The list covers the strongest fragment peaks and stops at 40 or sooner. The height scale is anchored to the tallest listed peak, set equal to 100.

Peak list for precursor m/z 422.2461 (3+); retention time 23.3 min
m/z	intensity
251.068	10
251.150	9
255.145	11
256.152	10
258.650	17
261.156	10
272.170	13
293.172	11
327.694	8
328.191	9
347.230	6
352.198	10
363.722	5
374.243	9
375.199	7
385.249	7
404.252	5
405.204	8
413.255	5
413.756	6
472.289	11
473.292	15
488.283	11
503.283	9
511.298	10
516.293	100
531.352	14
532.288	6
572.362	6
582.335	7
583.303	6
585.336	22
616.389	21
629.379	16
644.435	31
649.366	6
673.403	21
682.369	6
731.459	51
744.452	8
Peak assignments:
mz,ion
261.156,y3 +GGK
374.243,y4 +L
503.283,y5 +E
251.150,b2 +HL
352.198,b3 +T
649.366,b6 +PTV
532.288,b5-18
Putative peptide: HLTPTVLELGGK [probable]
Modifications: none
Monoisotopic mass: 1263.7187 Da
Explained intensity: 11%
Backbone bonds with an ion: 6 of 11
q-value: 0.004
Measured neutral mass: 1263.716 Da
Order taken from the database: H1-L2, P4-V6, G10-K12

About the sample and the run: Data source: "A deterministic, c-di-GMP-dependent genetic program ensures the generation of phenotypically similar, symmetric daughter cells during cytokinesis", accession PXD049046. The analysed material came from Myxococcus xanthus. Conditions of this sample: material: cells; treatment: biotin 100 µM and cephalexin 35 µg/ml; time: 4 h; medium: 1% CTT liquid medium; extract: streptavidin enrichment of biotinylated proteins, on-bead tryptic digest. The proteins had been digested by trypsin. Instrument: Orbitrap Exploris 480, HCD.